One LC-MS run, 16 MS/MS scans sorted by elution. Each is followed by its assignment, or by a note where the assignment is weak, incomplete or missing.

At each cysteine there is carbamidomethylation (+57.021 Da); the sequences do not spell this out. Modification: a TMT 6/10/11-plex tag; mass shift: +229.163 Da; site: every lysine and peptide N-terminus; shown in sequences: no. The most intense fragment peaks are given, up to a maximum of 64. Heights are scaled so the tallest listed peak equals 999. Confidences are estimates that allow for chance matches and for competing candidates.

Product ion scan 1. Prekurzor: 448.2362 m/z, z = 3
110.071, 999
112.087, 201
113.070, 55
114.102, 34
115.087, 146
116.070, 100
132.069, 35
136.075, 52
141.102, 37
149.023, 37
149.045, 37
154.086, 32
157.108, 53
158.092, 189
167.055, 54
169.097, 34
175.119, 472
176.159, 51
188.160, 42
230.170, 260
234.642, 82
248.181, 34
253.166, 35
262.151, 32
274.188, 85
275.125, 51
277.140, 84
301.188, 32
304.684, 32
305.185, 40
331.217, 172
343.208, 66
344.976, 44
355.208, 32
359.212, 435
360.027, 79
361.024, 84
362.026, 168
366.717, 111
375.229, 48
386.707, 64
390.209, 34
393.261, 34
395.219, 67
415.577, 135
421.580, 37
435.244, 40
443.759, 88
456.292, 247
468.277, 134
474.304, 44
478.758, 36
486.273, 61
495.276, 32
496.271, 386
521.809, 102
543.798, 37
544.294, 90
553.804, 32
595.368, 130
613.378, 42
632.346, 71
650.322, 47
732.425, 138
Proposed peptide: EHHRLS[Phospho]VR (confidence 90%)
Peak labels: [(110.071, "imm. H"), (112.087, "imm. R-NH3"), (157.108, "y1-H2O"), (158.092, "y1-NH3"), (175.119, "y1"), (230.170, "cleaved tag"), (274.188, "y2"), (275.125, "internal-HH"), (331.217, "a1"), (343.208, "y3-H3PO4"), (359.212, "b1"), (375.229, "y6-H3PO4++"), (386.707, "b4-NH3++"), (395.219, "b4++"), (415.577, "prec-H3PO4+++"), (443.759, "y7-H3PO4++"), (456.292, "y4-H3PO4"), (468.277, "a2"), (486.273, "b6-H3PO4++"), (496.271, "b2")]

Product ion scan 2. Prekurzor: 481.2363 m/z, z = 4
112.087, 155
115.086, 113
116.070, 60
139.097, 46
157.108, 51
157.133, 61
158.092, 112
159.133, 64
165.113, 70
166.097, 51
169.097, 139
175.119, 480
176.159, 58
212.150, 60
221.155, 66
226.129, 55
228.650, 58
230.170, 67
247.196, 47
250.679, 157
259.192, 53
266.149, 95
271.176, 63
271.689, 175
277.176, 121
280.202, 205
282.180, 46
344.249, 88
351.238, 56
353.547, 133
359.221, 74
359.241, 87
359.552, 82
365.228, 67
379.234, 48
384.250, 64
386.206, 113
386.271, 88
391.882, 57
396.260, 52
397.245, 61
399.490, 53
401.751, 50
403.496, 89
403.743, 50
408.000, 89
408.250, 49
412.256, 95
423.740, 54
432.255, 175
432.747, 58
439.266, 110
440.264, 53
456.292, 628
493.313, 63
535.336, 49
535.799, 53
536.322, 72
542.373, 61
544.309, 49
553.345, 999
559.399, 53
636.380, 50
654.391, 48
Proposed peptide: no reliable match

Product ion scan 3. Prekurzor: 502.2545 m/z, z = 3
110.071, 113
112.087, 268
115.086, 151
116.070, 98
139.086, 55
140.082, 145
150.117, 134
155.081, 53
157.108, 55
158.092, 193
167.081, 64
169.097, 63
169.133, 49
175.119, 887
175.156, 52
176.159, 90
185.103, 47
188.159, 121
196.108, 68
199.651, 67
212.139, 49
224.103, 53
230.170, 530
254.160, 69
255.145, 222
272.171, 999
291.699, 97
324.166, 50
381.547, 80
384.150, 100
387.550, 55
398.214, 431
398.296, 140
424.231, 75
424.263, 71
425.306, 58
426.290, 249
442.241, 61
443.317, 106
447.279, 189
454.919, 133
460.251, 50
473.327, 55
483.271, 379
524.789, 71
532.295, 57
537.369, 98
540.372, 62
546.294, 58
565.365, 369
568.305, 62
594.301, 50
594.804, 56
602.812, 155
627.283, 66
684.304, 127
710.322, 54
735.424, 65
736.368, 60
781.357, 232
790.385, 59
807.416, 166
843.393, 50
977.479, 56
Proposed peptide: not identified

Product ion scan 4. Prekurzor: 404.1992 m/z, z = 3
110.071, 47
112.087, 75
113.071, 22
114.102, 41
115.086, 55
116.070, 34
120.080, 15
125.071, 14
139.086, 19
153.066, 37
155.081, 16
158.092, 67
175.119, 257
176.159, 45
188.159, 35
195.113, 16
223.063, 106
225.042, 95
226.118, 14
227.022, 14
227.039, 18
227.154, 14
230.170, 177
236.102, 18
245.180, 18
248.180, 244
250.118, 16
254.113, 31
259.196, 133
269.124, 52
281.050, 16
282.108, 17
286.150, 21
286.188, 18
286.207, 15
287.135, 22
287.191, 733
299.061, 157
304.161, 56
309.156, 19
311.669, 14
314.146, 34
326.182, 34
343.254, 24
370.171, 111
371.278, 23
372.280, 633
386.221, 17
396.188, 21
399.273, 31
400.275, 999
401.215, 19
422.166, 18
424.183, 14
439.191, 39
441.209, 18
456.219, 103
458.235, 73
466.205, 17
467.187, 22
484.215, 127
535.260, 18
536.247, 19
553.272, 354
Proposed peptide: unassigned

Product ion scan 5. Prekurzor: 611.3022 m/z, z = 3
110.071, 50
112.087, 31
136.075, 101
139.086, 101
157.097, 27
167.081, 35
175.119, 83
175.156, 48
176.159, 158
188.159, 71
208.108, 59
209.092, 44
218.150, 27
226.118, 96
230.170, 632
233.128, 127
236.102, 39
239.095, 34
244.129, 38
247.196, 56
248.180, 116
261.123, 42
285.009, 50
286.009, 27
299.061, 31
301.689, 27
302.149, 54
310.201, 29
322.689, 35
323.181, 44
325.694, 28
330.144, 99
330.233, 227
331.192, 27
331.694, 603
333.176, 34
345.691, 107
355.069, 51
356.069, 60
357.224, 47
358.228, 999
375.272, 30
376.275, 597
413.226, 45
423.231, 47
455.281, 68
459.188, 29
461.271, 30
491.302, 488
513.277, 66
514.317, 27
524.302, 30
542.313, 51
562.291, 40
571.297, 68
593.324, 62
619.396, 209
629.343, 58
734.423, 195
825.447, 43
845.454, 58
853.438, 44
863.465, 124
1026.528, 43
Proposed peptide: no peptide assigned

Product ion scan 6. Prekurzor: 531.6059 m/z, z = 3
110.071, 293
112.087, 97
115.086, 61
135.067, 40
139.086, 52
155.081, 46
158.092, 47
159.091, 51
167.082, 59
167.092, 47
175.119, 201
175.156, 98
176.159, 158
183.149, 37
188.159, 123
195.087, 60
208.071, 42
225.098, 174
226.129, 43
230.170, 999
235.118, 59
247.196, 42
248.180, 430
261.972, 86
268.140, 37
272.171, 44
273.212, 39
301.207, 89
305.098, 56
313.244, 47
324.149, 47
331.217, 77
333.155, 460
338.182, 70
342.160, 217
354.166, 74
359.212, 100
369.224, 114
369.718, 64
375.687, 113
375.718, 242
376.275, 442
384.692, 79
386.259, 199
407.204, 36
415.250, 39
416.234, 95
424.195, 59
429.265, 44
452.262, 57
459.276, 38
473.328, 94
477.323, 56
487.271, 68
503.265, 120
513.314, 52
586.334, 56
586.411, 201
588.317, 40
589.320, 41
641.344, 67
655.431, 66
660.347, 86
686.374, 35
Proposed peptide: not identified

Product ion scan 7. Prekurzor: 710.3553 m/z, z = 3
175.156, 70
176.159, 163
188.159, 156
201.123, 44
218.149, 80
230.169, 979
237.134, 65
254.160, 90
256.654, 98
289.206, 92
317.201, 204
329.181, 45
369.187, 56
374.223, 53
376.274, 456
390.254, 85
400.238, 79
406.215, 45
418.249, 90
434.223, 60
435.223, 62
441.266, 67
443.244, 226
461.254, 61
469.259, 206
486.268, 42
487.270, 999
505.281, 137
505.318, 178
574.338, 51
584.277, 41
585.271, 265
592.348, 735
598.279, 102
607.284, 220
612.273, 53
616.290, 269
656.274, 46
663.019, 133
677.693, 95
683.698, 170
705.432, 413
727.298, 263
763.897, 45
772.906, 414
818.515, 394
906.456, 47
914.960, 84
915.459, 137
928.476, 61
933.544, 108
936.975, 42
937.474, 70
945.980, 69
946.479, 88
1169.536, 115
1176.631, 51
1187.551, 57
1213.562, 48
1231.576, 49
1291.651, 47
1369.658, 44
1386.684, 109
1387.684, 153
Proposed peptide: not identified

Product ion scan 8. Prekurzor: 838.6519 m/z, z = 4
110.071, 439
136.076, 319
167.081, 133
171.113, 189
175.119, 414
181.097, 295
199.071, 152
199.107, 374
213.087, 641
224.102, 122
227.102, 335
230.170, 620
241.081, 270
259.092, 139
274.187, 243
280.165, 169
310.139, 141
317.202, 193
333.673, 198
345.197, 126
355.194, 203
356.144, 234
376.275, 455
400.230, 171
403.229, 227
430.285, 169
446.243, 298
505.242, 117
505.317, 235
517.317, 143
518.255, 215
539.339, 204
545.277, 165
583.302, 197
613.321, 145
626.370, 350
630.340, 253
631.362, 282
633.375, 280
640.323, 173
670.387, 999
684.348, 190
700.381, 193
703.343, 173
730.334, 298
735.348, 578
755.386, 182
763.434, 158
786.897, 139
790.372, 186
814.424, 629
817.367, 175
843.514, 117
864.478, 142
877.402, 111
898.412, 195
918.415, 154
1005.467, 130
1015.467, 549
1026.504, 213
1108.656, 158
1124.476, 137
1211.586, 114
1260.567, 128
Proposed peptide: unassigned

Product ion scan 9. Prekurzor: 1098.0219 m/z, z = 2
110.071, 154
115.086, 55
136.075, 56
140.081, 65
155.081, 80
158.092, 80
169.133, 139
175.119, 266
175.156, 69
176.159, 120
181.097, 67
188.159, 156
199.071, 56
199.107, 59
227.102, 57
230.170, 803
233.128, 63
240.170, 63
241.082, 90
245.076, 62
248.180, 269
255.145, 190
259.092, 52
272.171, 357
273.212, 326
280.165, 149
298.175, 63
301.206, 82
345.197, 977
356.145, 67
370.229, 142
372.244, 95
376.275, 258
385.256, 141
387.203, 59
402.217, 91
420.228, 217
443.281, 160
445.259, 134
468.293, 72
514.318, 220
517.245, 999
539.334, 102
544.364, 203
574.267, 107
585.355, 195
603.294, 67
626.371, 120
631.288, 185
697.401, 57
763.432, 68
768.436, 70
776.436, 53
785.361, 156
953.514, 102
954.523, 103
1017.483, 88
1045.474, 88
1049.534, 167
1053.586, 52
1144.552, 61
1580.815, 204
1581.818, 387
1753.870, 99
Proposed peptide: not identified

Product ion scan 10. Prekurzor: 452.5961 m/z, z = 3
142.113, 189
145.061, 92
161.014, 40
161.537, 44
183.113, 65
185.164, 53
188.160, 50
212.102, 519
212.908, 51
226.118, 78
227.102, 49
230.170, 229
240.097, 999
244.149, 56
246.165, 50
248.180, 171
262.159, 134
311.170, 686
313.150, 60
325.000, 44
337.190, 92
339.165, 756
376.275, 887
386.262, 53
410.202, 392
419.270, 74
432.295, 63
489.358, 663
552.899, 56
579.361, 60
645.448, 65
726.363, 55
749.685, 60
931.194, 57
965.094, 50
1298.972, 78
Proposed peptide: unassigned

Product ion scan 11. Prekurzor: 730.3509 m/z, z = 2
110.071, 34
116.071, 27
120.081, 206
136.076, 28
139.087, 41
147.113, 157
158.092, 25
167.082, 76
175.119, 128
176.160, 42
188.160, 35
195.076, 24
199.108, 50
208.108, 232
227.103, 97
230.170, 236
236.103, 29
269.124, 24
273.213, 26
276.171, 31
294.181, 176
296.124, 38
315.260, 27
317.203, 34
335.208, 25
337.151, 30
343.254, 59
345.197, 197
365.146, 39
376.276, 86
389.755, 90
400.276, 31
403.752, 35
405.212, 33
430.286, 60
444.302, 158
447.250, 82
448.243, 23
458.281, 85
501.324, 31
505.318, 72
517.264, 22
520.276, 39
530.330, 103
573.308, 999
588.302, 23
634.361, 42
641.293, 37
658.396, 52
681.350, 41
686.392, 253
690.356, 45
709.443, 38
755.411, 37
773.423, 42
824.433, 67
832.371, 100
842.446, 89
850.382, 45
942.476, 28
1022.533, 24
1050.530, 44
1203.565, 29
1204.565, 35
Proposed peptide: no peptide assigned

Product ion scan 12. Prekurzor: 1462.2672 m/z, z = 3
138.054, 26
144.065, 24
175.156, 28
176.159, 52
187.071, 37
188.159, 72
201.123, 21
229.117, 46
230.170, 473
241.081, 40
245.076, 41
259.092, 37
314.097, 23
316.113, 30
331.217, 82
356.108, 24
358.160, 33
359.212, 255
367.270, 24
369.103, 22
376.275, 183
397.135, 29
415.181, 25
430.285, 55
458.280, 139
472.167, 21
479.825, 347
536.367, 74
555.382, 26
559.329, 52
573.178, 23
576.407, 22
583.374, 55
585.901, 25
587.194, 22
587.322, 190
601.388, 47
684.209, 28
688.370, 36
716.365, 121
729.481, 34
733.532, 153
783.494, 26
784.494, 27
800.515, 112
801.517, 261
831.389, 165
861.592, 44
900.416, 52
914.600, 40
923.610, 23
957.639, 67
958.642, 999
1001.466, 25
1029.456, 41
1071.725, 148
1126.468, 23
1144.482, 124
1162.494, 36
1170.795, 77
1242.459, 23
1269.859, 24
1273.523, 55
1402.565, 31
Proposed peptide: unknown

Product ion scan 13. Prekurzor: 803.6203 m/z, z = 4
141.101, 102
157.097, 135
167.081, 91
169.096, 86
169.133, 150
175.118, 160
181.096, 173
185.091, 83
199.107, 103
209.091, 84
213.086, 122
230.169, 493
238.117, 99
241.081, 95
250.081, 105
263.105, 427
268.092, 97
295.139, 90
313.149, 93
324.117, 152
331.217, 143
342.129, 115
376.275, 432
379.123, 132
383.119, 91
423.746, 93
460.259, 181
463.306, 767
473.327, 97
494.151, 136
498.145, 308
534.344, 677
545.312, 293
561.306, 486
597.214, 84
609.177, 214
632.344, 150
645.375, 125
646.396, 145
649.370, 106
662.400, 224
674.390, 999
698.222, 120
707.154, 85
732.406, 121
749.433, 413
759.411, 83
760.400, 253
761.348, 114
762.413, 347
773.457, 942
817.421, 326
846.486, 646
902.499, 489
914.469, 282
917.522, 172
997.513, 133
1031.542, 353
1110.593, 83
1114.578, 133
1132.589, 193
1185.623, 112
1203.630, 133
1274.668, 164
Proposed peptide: no reliable match

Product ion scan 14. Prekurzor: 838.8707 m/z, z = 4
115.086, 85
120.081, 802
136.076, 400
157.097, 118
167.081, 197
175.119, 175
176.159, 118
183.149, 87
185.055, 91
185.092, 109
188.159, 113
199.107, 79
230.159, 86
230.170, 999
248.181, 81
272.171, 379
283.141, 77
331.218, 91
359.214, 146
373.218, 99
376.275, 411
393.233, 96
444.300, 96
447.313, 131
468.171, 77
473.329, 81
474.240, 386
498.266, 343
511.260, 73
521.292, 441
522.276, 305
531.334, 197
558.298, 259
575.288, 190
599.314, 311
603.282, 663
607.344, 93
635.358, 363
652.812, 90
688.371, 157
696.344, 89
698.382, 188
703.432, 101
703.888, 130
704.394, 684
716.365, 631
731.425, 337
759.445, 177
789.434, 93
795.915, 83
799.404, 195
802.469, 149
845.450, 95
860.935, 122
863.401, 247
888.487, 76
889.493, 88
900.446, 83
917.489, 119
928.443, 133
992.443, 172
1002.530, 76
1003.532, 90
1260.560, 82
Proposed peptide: unknown

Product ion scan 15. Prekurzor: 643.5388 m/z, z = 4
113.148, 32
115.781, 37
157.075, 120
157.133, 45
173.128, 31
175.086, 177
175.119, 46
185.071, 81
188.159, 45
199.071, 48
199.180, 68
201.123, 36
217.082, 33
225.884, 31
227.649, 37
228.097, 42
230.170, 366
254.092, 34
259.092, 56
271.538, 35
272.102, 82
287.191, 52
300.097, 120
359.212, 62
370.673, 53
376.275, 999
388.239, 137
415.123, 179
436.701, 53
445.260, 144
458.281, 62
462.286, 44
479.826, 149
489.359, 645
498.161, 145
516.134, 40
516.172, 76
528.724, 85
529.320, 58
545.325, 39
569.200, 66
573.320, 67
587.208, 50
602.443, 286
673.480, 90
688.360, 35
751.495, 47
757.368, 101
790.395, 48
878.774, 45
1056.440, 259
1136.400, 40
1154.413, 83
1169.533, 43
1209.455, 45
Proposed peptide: unknown

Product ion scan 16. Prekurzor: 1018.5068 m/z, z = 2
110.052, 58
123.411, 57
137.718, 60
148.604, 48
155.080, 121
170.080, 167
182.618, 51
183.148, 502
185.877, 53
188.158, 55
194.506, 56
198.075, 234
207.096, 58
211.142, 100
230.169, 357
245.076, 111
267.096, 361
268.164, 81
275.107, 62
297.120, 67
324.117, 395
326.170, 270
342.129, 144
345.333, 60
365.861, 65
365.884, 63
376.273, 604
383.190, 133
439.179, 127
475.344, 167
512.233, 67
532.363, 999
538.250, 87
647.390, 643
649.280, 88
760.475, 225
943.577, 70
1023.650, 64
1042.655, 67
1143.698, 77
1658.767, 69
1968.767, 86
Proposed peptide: not identified

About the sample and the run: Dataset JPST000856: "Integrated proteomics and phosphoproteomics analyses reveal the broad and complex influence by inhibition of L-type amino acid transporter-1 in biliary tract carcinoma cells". The biological source of the sample is Homo sapiens. The sample: strain: KKU-100; material: biliary tract cancer cells; extract: IMAC phosphopeptide enrichment. Protease used: trypsin. MS used: Q Exactive.